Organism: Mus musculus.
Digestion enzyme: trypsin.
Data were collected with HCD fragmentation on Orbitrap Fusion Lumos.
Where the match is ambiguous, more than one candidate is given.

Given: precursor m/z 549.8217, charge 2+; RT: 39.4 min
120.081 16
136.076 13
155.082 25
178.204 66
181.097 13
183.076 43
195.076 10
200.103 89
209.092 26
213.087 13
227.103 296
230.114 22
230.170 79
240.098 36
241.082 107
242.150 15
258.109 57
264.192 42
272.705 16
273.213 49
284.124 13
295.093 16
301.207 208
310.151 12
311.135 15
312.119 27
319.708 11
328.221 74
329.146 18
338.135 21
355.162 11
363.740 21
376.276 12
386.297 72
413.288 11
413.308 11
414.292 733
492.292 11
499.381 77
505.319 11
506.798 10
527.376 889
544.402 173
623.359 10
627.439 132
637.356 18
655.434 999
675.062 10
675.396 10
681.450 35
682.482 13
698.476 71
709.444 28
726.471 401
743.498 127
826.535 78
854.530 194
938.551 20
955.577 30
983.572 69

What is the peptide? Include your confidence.
(+229.16)-ALLQAQEP
Assignment confidence: 99%

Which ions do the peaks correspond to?
b1 301.207, b2 414.292, b3 527.376, b4 655.434, b5 726.471, b6 854.530, b7 983.572, y2-H2O 227.103, y3-H2O 355.162, b5-NH3 709.444, a1 273.213, a2 386.297, a3 499.381, a4 627.439, a5 698.476, a6 826.535, a7 955.577, int. QA 200.103, int. QE-CO 230.114, int. QE-H2O 240.098, int. LQ 242.150, int. QE 258.109, int. AQE-H2O 311.135, int. AQE 329.146, intact tag 230.170

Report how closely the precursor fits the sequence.
Compared with the calculated m/z (549.8215), the error amounts to +0.4 ppm.

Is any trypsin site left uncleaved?
Zero.

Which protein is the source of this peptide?
Argininosuccinate lyase (Asl, Q91YI0), residues 457 to 464.